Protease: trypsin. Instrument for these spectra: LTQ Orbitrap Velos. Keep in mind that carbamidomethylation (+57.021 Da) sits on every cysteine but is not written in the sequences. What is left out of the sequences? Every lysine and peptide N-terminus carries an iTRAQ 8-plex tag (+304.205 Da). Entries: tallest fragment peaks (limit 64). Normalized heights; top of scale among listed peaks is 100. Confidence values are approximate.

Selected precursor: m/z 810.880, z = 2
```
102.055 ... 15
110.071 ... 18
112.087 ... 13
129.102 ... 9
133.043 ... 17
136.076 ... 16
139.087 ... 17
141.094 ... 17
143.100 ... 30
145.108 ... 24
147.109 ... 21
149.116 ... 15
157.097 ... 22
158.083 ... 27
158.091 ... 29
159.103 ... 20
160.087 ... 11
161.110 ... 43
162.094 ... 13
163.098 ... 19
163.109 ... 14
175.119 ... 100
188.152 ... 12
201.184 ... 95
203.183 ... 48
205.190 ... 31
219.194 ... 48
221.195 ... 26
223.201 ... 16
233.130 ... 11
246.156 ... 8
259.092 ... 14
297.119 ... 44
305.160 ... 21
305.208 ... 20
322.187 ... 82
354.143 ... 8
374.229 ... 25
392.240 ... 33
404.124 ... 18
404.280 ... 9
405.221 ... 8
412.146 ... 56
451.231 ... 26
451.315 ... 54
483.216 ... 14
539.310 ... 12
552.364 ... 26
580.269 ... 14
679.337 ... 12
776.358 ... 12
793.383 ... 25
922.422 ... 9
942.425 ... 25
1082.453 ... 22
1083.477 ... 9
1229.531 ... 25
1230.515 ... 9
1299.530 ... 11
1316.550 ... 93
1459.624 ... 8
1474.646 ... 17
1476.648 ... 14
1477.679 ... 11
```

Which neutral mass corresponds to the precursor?
Neutral mass = 2 × (m/z − 1.00728) = 1619.745 Da.

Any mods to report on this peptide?
No, there is none to report.

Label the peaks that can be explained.
175.119 (y1), 322.187 (y2), 392.240 (b1), 158.091 (y1-NH3), 451.231 (y3), 1229.531 (y9), 793.383 (y6), 942.425 (b5), 1082.453 (y8), 305.160 (y2-NH3), 404.124 (CEN internal), 133.043 (immonium C(cam)), 102.055 (immonium E), 580.269 (y4), 112.087 (immonium R-NH3), 679.337 (y5), 539.310 (b2), 776.358 (y6-NH3), 922.422 (y7)

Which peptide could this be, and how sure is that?
- SFCENVEEFR | confident, 99%

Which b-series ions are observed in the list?
b1, b2 and b5.